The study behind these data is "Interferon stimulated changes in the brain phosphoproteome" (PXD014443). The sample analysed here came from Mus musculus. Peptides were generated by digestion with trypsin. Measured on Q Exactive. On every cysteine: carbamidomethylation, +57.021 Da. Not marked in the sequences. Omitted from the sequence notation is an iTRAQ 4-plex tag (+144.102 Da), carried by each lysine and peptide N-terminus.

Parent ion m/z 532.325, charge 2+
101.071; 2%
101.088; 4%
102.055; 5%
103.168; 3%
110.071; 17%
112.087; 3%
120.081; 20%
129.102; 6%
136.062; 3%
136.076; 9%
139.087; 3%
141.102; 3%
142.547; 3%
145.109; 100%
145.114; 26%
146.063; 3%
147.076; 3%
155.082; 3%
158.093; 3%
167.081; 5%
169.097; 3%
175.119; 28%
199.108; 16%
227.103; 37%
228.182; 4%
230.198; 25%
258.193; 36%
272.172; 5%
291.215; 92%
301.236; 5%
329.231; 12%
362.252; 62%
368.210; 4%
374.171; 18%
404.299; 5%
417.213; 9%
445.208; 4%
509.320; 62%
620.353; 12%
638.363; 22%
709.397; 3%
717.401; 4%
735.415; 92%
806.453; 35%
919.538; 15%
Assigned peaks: {"Imm-E": 102.06, "Imm-F": 120.08, "int(AP-CO)": 141.10, "whole tag": 145.11, "int(AP)": 169.10, "int(PE-CO)": 199.11, "int(PE)": 227.10, "a1": 230.20, "b1": 258.19, "y1": 291.22, "a2": 301.24, "b2": 329.23, "y2": 362.25, "y5++": 368.21, "int(PEF)": 374.17, "int(APEF)": 445.21, "y3": 509.32, "y4-H2O": 620.35, "y4": 638.36, "y5-H2O": 717.40, "y5": 735.42, "y6": 806.45}
Rank 1: LAPEFAK - confident, 99%
Observed mass: 1062.635 Da